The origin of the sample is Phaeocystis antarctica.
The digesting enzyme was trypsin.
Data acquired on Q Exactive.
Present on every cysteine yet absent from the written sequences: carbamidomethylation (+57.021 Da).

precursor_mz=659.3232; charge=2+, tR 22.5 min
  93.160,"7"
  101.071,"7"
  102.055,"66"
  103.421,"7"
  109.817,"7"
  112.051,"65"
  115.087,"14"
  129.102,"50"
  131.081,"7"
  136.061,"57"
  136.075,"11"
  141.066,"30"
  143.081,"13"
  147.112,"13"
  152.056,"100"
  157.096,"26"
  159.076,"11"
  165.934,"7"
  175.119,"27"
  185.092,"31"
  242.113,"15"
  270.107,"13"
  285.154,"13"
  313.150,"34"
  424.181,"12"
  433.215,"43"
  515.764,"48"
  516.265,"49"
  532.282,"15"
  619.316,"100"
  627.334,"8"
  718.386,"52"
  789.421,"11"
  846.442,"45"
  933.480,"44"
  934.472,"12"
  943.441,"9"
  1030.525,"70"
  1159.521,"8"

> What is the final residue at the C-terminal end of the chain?
R (arginine).

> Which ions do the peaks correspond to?
| m/z | ion |
|---|---|
| 102.055 | immonium E |
| 131.081 | a2+ |
| 141.066 | b2-H2O+ |
| 157.096 | int. PS-CO |
| 159.076 | b2+ |
| 175.119 | y1+ |
| 185.092 | int. PS |
| 242.113 | int. PSG |
| 270.107 | b3-H2O+ |
| 313.150 | int. PSGA |
| 433.215 | y5+ |
| 515.764 | y12++ |
| 516.265 | y12++ iso1 |
| 532.282 | y6+ |
| 619.316 | y7+ |
| 718.386 | y8+ |
| 789.421 | y9+ |
| 846.442 | y10+ |
| 933.480 | y11+ |
| 1030.525 | y12+ |

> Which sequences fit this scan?
ASEPSGAVSVSGGGR
Match confidence: 99%

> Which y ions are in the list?
y1, y5, y6, y7, y8, y9, y10, y11 and y12.